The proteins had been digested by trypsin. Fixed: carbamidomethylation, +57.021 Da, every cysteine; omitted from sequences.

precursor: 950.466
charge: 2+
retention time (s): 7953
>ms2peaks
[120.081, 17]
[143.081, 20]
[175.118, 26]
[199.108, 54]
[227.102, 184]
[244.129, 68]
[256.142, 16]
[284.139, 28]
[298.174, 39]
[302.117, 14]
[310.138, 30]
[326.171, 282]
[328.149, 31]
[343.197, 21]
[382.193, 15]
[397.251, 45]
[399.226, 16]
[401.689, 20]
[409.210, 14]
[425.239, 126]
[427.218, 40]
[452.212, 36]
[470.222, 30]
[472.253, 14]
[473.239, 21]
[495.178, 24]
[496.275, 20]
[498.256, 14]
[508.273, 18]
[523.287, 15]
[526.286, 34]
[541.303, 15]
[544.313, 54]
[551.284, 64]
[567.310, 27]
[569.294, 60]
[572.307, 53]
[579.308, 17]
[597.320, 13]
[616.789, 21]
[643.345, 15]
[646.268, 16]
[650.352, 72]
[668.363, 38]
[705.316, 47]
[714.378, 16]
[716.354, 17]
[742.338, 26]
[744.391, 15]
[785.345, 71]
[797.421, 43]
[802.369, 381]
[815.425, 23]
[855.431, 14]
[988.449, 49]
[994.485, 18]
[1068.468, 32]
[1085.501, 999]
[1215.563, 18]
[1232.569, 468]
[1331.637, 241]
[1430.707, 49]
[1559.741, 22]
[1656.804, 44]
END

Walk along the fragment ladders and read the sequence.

The 2+ precursor ion, m/z 950.466, has neutral mass 1898.917 Da.

The y series is read from the C-terminus and starts from water plus a proton (19.018):
y1 175.118: +156.100 = R
y3 495.178: +320.060 = perhaps C(+57.02) + C(+57.02)
y5 705.316: +210.138 = a gap that may be L/I + P (this step gives no order)
y6 802.369: +97.053 = P
y7 988.449: +186.080 = W
y8 1085.501: +97.052 = P
y9 1232.569: +147.068 = F
y10 1331.637: +99.068 = V
y11 1430.707: +99.070 = V
y12 1559.741: +129.034 = E
y13 1656.804: +97.063 = P
MH+ exceeds the last y ion by 243.12, corresponding to a gap that may be D + K, or G + W, or R + S (this step gives no order)

Start at 1.007 (a proton) and follow the b series from the N-terminus:
b2 143.081: +142.074 = perhaps A + A
b3 244.129: +101.048 = T
b5 470.222: +226.093 = a gap that may be E + P (this step gives no order)
b6 569.294: +99.072 = V
b7 668.363: +99.069 = V
b8 815.425: +147.062 = F

Result: <gap 142.074>TPEVVFPWP<gap 210.138><gap 320.060>R, incomplete where a mass is shown.

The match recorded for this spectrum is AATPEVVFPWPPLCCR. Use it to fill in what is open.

- AA: calculated 142.074, observed 142.074
- PL: calculated 210.137, observed 210.138
- C[+57.0215]C[+57.0215]: calculated 320.061, observed 320.060
Calculated mass 1898.917 Da; observed 1898.917 Da.

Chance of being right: 0.99
Fragment ions: [(1085.501, "y8+"), (1232.569, "y9+"), (802.369, "y6+"), (326.171, "internal PEV"), (1331.637, "y10+"), (227.102, "internal PE"), (425.239, "internal PEVV"), (650.352, "b7-H2O+"), (785.345, "y6-NH3+"), (244.129, "b3+"), (551.284, "b6-H2O+"), (569.294, "b6+"), (199.108, "internal TP"), (572.307, "internal PEVVF"), (1430.707, "y11+"), (988.449, "y7+"), (705.316, "y5+"), (1656.804, "y13+"), (797.421, "b8-H2O+"), (427.218, "internal TPEV"), (668.363, "b7+"), (452.212, "b5-H2O+"), (1068.468, "y8-NH3+"), (328.149, "internal TPE"), (470.222, "b5+"), (310.138, "internal TPE-H2O"), (284.139, "internal PW"), (175.118, "y1+"), (495.178, "y3+"), (815.425, "b8+"), (1559.741, "y12+"), (616.789, "y9++"), (143.081, "b2+"), (120.081, "imm. F"), (256.142, "internal PW-CO")]